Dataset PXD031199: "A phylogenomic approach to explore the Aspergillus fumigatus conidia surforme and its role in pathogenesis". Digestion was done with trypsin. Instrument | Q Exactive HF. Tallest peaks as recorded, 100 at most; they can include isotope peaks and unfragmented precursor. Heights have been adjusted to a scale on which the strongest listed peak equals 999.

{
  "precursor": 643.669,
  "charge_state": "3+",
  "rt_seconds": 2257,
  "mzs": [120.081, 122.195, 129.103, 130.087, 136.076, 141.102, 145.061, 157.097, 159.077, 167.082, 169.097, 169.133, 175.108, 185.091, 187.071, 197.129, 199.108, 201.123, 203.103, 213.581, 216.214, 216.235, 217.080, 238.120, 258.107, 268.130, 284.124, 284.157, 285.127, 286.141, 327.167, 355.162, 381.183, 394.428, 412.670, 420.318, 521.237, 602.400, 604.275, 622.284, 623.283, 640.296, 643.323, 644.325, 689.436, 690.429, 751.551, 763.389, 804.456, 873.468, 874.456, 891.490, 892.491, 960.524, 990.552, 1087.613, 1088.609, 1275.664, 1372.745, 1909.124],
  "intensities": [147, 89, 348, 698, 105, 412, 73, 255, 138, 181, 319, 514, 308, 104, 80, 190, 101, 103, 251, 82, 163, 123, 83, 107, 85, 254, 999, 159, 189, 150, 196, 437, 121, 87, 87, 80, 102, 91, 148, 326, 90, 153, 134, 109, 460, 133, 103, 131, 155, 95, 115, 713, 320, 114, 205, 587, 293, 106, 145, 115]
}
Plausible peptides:
1. TTPADAPSTPVSDSSLVRK, probability 90%
Calculated mass: 1927.9851 Da; Bonds covered: 8 of 18; Protein: NADH dehydrogenase [ubiquinone] iron-sulfur protein 4, mitochondrial (ALT_4337, A0AAN5YRP0); Observed mass: 1927.985 Da
Peak labels: 129.10 -> y1-H2O, 130.09 -> y1-NH3, 175.11 -> a2, 185.09 -> b2-H2O, 203.10 -> b2, 258.11 -> int(ADA), 268.13 -> int(PST-H2O), 284.12 -> int(PAD), 285.13 -> int(PAD) iso1, 286.14 -> int(PST), 355.16 -> int(PADA), 602.40 -> y5, 689.44 -> y6, 804.46 -> y7, 874.46 -> y8-NH3, 891.49 -> y8, 892.49 -> y8 iso1, 990.55 -> y9, 1087.61 -> y10, 1088.61 -> y10 iso1, 1372.75 -> y13